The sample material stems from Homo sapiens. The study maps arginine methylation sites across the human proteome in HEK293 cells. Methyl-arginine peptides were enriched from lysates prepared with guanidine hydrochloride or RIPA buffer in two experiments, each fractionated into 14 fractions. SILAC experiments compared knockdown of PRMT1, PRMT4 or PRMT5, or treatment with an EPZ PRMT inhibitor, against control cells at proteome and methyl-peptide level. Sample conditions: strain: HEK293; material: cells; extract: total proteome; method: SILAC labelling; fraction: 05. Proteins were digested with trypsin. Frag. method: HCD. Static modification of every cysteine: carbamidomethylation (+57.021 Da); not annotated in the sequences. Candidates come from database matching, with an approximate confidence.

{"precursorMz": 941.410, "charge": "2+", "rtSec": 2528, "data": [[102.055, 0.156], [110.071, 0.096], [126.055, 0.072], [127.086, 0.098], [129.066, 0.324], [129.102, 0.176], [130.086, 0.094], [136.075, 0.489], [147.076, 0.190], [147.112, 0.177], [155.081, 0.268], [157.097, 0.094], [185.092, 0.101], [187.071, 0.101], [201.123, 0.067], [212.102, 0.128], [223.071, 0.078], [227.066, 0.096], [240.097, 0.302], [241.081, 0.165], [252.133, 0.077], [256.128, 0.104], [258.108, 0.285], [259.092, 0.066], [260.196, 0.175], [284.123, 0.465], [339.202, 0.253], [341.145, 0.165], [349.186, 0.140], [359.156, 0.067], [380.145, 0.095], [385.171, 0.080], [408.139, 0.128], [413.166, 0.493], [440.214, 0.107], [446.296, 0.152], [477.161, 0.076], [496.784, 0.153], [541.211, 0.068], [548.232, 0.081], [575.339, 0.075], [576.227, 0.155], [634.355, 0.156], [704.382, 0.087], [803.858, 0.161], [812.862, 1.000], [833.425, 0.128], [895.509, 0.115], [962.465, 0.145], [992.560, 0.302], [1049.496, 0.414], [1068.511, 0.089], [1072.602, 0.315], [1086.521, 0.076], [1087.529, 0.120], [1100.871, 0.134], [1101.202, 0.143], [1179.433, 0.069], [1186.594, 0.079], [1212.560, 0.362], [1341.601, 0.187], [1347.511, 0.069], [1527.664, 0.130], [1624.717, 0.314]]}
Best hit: EQPGEEYSEEEESVLK
Confidence: 99%
Modifications: none
Calculated mass: 1880.8163 Da
Share of listed intensity explained: 61%
Species: Homo sapiens
Measured neutral mass: 1880.805 Da
Order taken from the database: E1-Q2, G4-E5, S13-V14
Ions assigned:
147.112 → y1
260.196 → y2
446.296 → y4
575.339 → y5
704.382 → y6
833.425 → y7
962.465 → y8
1049.496 → y9
1212.560 → y10
1341.601 → y11
1527.664 → y13
1624.717 → y14
812.862 → y14++
258.108 → b2
129.102 → y1-H2O
130.086 → y1-NH3
803.858 → y14-H2O++
240.097 → b2-H2O
241.081 → b2-NH3
102.055 → a1
127.086 → internal-PG-CO
155.081 → internal-PG
187.071 → internal-GE
259.092 → internal-EE
284.123 → internal-PGE
380.145 → internal-EYS
413.166 → internal-PGEE
576.227 → internal-PGEEY
136.075 → immonium Y